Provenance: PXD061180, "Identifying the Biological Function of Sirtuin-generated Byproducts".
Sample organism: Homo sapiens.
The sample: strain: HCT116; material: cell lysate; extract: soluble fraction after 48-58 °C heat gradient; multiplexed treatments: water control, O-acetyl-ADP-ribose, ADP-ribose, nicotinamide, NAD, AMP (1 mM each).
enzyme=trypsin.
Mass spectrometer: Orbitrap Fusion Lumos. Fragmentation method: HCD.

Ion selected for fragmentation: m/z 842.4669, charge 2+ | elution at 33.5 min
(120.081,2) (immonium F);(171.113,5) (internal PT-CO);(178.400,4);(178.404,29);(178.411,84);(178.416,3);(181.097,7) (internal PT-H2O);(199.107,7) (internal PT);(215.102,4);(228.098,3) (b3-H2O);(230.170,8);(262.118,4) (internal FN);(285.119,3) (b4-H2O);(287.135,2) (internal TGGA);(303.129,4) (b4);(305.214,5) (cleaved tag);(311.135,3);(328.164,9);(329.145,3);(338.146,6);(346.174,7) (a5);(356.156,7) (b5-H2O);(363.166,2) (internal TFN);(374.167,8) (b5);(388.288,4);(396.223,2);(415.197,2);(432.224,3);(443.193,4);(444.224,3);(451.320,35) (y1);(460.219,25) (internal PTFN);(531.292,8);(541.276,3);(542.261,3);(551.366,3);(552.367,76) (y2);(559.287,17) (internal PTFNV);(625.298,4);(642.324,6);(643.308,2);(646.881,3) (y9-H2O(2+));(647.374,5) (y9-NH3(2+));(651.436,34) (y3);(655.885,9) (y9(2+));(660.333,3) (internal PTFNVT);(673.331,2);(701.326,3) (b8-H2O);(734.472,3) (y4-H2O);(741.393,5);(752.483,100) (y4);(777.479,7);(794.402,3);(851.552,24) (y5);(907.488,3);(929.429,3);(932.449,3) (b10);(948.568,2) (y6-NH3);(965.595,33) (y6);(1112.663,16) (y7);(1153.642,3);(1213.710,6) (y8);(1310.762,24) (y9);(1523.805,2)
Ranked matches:
* STGGAPTFNVTVTK[TMTpro] | 99%
Mods: a TMTpro tag on K14 | Molecular formula: C68[13C]7H123N17[15N]2O24 | Calculated mass: 1682.9164 Da | Cleavages seen: 10 of 13 | Protein's organism: Homo sapiens | Neutral mass: 1682.919 Da | Order not shown by the fragments: S1-G4